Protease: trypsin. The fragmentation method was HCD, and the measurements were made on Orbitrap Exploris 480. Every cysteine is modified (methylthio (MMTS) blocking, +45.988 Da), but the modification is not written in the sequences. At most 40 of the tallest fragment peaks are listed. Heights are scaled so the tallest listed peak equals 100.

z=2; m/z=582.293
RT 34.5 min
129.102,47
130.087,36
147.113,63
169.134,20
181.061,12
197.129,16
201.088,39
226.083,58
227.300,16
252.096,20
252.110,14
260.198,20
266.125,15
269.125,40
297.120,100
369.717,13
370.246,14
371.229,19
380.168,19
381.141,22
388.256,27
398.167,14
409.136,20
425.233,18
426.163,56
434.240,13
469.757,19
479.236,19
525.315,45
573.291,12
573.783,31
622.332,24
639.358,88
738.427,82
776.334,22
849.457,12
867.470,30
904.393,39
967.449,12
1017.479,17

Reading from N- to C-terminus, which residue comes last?
Residue: lysine (K).

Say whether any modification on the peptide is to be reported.
Yes, the peptide is modified: cyclisation to pyroglutamate on the N-terminus.

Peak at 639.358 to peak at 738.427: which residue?
Measured gap 99.069 versus residue mass 99.068: a match to valine (V).

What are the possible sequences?
(-17.03)-QNAEVNHQLK
Reliability: confident

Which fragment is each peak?
129.102 y1-H2O; 130.087 y1-NH3; 147.113 y1; 201.088 internal AE; 226.083 b2; 252.110 internal NH; 260.198 y2; 266.125 internal HQ; 269.125 a3; 297.120 b3; 369.717 y6²⁺; 370.246 y3-H2O; 371.229 y3-NH3; 380.168 internal NHQ; 388.256 y3; 398.167 a4; 409.136 b4-NH3; 425.233 y7-H2O²⁺; 426.163 b4; 434.240 y7²⁺; 469.757 y8²⁺; 479.236 internal VNHQ; 525.315 y4; 573.291 parent-H2O²⁺; 573.783 parent-NH3²⁺; 622.332 y5-NH3; 639.358 y5; 738.427 y6; 776.334 b7; 849.457 y7-H2O; 867.470 y7; 904.393 b8; 1017.479 b9

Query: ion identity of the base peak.
The signal at m/z 297.120 corresponds to b3, namely the first 3 residues (QNA), charge 1+.

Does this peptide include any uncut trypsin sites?
No missed sites.

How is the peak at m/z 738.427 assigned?
m/z 738.427, ion y6, the last 6 residues (VNHQLK), charge 1+.

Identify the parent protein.
Beclin-1-like protein (ATG6, Q9M367), residues 241 to 250 (not unique: other genes encoding it, 1).